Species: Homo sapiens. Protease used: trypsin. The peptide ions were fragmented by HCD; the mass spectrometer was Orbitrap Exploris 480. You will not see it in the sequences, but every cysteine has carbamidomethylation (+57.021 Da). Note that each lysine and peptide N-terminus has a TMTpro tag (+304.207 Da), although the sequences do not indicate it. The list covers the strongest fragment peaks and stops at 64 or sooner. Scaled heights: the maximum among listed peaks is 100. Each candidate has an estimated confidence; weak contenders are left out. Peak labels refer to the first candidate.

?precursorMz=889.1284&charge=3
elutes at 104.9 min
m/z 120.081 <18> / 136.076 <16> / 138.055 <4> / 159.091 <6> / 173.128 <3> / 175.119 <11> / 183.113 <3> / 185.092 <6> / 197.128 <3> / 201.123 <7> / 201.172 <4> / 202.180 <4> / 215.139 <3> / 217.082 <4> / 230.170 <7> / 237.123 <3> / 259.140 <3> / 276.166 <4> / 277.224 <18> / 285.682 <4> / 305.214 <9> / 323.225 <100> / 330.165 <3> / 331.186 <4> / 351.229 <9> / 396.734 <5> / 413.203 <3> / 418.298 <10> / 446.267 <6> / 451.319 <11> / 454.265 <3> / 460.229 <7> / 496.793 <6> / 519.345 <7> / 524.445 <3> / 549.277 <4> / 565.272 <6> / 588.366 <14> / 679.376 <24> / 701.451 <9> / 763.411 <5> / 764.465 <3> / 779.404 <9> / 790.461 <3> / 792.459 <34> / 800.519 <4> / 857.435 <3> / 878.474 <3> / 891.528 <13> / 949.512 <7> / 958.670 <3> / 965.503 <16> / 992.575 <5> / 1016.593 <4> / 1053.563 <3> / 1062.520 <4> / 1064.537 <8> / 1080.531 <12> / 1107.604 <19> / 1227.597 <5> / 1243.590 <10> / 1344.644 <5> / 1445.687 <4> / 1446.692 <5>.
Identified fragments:
ion	m/z
y1 +R	175.119
y2 +T	276.166
y4 +SW[+15.9949]	565.272
y6 +TI	779.404
y7 +V	878.474
y8 +S	965.503
y9 +D	1080.531
y10 +Y	1243.590
y11 +T	1344.644
y12 +T	1445.687
b1 +L	418.298
b2 +T	519.345
b3 +C	679.376
b4 +L	792.459
b5 +V	891.528
b6 +T	992.575
b7 +D	1107.604
y2-17	259.140
y3-18	460.229
y9-18	1062.520
a4	764.465
int(VT-28)	173.128
int(VT-18)	183.113
int(LT-18)	197.128
int(VT)	201.123
int(LT)	215.139
int(TD)	217.082
int(TDL)	330.165
imm. Y	136.076
imm. W	159.091
intact tag	305.214
y12 13C	1446.692
Interpretation: LTCLVTDLTTYDSVTISW[+15.9949]TR
Posterior probability: 70%